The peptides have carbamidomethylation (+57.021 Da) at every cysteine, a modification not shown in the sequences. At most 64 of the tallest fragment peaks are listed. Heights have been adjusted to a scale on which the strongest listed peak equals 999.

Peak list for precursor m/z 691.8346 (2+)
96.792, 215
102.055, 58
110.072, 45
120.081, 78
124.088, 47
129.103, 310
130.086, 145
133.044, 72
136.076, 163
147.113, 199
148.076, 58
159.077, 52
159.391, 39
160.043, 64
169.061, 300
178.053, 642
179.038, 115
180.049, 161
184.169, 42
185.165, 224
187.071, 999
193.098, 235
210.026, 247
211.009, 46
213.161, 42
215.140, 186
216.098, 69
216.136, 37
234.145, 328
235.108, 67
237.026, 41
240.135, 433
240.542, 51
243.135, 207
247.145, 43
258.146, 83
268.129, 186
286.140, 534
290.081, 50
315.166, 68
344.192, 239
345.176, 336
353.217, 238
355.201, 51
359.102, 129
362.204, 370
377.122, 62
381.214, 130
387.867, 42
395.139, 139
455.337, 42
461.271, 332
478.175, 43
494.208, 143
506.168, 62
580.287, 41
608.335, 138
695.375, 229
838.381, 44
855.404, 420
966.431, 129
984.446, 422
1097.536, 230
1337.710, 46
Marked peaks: y1 +K (147.113); y2 +S (234.145); y3 +Q (362.204); y4 +V (461.271); y5 +F (608.335); y6 +S (695.375); y7 +C (855.404); y8 +E (984.446); y9 +I (1097.536); b2 +EG (187.071); b3 +V (286.140); y1-H2O (129.103); y1-NH3 (130.086); y2-H2O (216.136); y3-H2O (344.192); y3-NH3 (345.176); y7-NH3 (838.381); y8-H2O (966.431); b2-H2O (169.061); b3-H2O (268.129); b4-H2O (381.214); a1 (102.055); a2 (159.077); a3 (258.146); internal-VI-CO (185.165); internal-VI (213.161); internal-IE-CO (215.140); internal-QS (216.098); internal-SF (235.108); internal-IE (243.135); internal-FV (247.145); internal-EC (290.081); internal-VQS (315.166); internal-CSF (395.139); internal-CSFV (494.208); imm F (120.081); imm C(cam) (133.044)
Candidate peptides: {"EGVIECSFVQSK": "very strong"}
Elemental formula: C59H95N15O21S
Precursor error: -0.1 ppm
Bonds covered: 10 of 11

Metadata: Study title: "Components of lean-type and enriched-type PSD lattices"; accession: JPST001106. Sample conditions: organism: Rattus norvegicus. Enzymatic digestion was performed using trypsin. The spectra come from Q Exactive, and fragmentation was by HCD.